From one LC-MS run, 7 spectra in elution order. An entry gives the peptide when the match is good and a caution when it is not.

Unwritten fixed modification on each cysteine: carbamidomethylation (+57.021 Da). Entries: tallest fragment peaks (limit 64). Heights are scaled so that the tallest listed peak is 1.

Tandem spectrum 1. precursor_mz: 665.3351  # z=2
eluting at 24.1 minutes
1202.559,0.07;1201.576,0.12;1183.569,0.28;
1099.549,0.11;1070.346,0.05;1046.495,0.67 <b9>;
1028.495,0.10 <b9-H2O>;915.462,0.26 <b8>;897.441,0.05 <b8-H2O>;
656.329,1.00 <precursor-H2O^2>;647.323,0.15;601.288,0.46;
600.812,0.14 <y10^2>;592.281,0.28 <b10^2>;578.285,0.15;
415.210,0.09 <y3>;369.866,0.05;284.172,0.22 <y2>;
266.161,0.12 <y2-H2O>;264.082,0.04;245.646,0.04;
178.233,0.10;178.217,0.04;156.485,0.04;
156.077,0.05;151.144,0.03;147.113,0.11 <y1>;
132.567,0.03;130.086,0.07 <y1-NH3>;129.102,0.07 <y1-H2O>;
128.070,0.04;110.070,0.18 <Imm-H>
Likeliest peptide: ETASLRQEMHK
Estimated confidence: very likely
Runners-up: none found
Mods: none | Theoretical neutral mass: 1328.6507 Da | Precursor mass error: +3.7 ppm | Bonds covered: 4 of 10 | Species: Bos taurus | Order taken from the database: T2-E8

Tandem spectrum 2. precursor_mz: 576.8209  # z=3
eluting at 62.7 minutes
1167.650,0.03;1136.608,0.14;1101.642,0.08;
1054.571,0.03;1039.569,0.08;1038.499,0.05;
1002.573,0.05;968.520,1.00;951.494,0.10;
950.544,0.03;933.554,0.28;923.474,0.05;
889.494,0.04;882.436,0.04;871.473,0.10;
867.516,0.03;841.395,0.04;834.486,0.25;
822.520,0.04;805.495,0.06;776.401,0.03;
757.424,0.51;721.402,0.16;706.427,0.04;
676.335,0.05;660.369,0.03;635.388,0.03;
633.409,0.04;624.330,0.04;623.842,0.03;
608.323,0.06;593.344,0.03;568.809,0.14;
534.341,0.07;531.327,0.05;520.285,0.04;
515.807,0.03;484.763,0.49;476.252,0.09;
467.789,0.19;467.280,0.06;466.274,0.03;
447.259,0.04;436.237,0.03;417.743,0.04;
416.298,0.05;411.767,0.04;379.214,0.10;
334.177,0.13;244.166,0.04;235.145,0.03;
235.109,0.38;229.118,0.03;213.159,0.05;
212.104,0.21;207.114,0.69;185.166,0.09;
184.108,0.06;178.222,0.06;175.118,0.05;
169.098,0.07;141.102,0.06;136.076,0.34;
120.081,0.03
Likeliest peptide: unknown

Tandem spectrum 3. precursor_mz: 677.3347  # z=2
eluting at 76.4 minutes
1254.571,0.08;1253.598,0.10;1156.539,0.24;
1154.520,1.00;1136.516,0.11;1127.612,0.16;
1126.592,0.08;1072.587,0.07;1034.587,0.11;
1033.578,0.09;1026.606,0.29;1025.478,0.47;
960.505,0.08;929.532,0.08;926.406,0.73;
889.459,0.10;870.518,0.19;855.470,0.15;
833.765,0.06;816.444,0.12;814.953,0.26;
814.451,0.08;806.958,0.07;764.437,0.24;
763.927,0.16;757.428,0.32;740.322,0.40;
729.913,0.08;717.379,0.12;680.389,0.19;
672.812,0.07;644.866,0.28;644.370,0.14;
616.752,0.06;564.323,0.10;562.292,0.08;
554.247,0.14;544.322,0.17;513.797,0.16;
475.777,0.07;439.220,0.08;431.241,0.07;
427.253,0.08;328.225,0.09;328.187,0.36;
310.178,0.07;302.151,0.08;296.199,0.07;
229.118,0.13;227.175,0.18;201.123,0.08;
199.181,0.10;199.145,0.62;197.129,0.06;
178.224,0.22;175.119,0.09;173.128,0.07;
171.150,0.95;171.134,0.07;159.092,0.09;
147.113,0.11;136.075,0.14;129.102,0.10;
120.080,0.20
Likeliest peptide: unknown

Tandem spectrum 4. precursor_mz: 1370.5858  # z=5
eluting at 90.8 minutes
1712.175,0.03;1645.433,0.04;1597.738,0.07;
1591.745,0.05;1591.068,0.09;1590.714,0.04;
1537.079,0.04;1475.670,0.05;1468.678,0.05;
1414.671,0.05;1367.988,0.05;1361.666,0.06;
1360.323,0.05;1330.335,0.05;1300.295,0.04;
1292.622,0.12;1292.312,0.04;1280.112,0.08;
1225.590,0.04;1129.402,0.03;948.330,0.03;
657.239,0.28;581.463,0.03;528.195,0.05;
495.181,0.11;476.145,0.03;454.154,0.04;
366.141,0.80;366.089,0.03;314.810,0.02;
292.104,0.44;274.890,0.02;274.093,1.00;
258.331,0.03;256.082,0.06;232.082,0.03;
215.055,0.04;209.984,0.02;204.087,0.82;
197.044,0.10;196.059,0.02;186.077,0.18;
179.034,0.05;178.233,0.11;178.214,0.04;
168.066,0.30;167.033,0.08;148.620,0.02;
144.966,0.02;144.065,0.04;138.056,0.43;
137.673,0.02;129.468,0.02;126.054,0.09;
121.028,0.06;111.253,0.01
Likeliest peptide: not identified

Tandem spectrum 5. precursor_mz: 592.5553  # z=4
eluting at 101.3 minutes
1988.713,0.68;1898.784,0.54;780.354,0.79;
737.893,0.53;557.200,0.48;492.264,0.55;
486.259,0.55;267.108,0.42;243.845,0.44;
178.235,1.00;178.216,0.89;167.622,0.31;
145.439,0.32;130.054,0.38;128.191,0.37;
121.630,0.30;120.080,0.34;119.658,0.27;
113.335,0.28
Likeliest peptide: no peptide assigned

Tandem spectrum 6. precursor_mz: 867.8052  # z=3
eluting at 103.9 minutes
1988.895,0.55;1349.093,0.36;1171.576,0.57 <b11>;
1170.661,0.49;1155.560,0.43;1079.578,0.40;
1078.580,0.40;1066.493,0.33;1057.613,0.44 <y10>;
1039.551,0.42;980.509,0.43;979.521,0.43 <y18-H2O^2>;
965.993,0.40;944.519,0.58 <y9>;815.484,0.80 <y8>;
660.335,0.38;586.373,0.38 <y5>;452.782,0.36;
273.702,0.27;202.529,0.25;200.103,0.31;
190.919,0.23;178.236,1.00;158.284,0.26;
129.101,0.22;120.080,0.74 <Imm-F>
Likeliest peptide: IVVQGEPGDEFFIILEGTAAVLQR
Estimated confidence: very likely
Runners-up: none found
Mods: none | Theoretical neutral mass: 2600.3850 Da | Precursor mass error: +3.4 ppm | Bonds covered: 5 of 23 | Species: Mus musculus | Order taken from the database: I1-F11, F12-I14, G17-A19, A20-R24

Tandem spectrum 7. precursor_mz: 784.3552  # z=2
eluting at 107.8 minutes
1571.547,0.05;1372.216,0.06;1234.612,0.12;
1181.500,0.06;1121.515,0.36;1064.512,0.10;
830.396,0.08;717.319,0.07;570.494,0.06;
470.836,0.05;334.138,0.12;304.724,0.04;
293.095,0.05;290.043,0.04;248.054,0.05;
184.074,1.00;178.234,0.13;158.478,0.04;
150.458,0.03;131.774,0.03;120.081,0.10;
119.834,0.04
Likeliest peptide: no reliable match

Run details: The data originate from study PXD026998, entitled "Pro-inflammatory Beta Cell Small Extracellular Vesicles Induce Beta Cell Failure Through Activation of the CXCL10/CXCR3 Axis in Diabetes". Derived from Mus musculus. Conditions of this sample: strain: MIN6; material: small extracellular vesicles from beta cells; treatment: pro-inflammatory cytokines. Protein digestion was performed with trypsin. For these measurements the instrument was Orbitrap Fusion Lumos and fragmentation was done by HCD.